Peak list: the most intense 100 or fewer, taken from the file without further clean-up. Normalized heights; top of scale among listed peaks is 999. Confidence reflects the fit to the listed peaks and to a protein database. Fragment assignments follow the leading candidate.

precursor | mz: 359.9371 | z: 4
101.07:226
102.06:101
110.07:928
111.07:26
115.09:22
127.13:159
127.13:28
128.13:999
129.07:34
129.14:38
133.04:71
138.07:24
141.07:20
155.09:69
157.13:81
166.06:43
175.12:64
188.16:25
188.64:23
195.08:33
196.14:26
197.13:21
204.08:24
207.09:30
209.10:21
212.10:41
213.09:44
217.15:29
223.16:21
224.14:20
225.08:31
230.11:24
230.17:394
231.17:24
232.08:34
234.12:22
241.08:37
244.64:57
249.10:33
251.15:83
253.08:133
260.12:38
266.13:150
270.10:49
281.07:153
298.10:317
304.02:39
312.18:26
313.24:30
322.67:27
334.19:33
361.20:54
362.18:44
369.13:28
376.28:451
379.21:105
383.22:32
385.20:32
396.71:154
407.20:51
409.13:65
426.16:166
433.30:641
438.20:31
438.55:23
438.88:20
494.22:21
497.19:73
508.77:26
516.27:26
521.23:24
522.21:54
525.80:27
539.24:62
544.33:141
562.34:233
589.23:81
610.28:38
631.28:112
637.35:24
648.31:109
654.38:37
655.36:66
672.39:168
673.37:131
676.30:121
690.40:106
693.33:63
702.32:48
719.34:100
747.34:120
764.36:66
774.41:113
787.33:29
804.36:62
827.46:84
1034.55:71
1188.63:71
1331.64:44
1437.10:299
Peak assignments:
- y1, 376.28
- y1^2, 188.64
- y2, 433.30
- y2^2, 217.15
- y3, 562.34
- y4, 690.40
- y5, 827.46
- b2, 232.08
- b3, 369.13
- b4, 497.19
- b4^2, 249.10
- b5, 610.28
- b6, 747.34
- b7^2, 438.20
- y3-H2O, 544.33
- y4-H2O, 672.39
- y4-NH3, 673.37
- y7-H2O^2, 525.80
- y8-NH3, 1188.63
- a2, 204.08
- a6, 719.34
- int(LH-CO), 223.16
- int(LH), 251.15
- int(HQ), 266.13
- int(C[Carbamidomethyl]H-CO), 270.10
- int(C[Carbamidomethyl]H), 298.10
- int(HQL), 379.21
- int(C[Carbamidomethyl]HQ), 426.16
- int(HQLH), 516.27
- int(C[Carbamidomethyl]HQL), 539.24
- immonium Q, 101.07
- immonium E, 102.06
- immonium H, 110.07
- immonium C(cam), 133.04
- whole tag, 230.17
- reporter ion, 127.13
- reporter ion, 127.13
- reporter ion, 128.13
- reporter ion, 129.14
- immonium H 13C, 111.07
- whole tag 13C, 231.17
Proposed sequence: AC[Carbamidomethyl]HQLHQEGK[TMT6plex]
Assignment confidence: 0.99
Modified residues: carbamidomethylation on C2 and a TMT 6/10/11-plex tag on K10 | Chemical formula: C57[13C]4H98N19[15N]O18S | Error: -0.0 ppm | Matched intensity: 67% | Bond coverage: 8 of 9 | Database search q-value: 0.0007 | Observed mass: 1435.719 Da | Order taken from the database: A1-C2

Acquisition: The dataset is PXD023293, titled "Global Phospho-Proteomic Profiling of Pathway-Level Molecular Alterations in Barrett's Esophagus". This one is from Homo sapiens. Sample conditions: material: esophageal biopsy; multiplexed: Barrett's esophagus, paired adjacent normal and non-Barrett's control biopsies. Digestion: trypsin. The experiment used Q Exactive HF-X as its mass spectrometer. Peaks come from MaxQuant's processed lists, in which most multiply charged fragments are given as 1+.